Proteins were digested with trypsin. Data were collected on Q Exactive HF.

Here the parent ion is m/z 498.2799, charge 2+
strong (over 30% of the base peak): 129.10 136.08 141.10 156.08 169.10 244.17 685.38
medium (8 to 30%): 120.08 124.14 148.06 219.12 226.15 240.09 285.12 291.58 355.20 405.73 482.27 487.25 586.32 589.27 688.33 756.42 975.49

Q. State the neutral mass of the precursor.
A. The expression (m/z − 1.00728) × 2 evaluates to 994.545 Da.

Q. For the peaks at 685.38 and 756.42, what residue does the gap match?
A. The spacing of 71.04 matches alanine (A), whose residue mass is 71.04.

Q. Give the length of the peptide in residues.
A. 10 residues.

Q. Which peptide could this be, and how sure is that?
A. AAPAVVDQPK (98%)

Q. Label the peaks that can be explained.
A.
y1-H2O 129.10
y2-H2O 226.15
y2 244.17
y3-NH3 355.20
y4 487.25
y5 586.32
y6 685.38
y7 756.42